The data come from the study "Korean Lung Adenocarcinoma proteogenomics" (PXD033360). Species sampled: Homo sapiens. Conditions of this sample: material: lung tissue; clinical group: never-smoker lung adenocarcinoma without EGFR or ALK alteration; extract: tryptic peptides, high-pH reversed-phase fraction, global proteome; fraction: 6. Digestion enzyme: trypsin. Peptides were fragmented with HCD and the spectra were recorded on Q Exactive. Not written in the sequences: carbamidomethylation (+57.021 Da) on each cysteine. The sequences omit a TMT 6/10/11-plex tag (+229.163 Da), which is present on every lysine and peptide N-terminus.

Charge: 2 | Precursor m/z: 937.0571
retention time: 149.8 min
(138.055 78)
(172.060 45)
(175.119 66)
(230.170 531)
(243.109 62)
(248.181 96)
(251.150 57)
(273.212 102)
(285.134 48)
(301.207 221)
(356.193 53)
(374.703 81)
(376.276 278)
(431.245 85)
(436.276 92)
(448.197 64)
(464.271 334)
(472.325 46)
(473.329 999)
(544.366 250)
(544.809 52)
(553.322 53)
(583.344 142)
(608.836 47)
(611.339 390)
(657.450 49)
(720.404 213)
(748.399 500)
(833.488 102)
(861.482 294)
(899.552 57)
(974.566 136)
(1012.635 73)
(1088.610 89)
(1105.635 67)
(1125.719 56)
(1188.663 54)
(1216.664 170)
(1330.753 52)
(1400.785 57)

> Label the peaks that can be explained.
{"376.276": "y1 +K", "473.329": "y2 +P", "544.366": "y3 +A", "657.450": "y4 +I", "899.552": "y6 +NQ", "1012.635": "y7 +L", "1125.719": "y8 +L", "301.207": "b1 +A", "464.271": "b2 +Y", "611.339": "b3 +F", "748.399": "b4 +H", "861.482": "b5 +L", "974.566": "b6 +L", "1088.610": "b7 +N", "544.809": "b7(2+)", "1216.664": "b8 +Q", "608.836": "b8(2+)", "1400.785": "b10 +IA", "273.212": "a1", "436.276": "a2", "583.344": "a3", "720.404": "a4", "833.488": "a5", "243.109": "internal NQ", "251.150": "internal HL", "285.134": "internal FH", "356.193": "internal LNQ", "448.197": "internal YFH", "230.170": "whole tag"}

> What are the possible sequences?
* AYFHLLNQIAPK: very high, 99%

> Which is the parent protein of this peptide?
Plastin-1 (PLS1, Q14651), residues 300 to 311; it is shared, with other genes numbering 1.

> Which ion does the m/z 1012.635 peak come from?
You are looking at y7 at m/z 1012.635, which corresponds to the last 7 residues (LNQIAPK), charge 1+.